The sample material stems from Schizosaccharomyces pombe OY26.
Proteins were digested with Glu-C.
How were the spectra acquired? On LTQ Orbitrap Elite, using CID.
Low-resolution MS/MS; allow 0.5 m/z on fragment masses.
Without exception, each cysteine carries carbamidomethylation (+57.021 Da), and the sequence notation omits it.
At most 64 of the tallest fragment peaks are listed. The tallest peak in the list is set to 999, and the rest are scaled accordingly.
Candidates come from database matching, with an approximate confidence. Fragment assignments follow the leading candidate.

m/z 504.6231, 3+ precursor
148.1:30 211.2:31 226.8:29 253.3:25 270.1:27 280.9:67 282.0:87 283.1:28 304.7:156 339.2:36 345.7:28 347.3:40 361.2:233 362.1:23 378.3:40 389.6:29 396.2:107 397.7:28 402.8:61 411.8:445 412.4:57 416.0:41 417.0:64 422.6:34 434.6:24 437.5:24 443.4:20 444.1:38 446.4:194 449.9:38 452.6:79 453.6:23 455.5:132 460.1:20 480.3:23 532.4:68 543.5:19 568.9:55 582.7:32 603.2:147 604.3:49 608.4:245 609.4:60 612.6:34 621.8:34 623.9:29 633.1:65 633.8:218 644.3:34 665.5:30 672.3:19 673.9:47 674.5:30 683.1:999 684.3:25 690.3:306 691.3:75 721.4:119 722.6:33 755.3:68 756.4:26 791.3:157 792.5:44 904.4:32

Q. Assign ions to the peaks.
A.
b12++: 683.1
b7++: 411.8
y6: 690.3
b5: 608.4
b6++: 361.2
b11++: 633.8
b8-H2O++: 446.4
y7: 791.3
b5++: 304.7
y5: 603.2
b8++: 455.5
b6: 721.4
y7++: 396.2
y6 isotope: 691.3
y4: 532.4
b5 isotope: 609.4
b10++: 568.9
y5 isotope: 604.3
a3: 339.2
y11++: 621.8
b6 isotope: 722.6
y8: 904.4
y1: 148.1
y6++: 345.7
b2: 270.1
b4: 480.3
y6-H2O: 672.3

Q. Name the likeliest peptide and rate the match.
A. LRPLQITSAREVE
Confidence in the match: 99%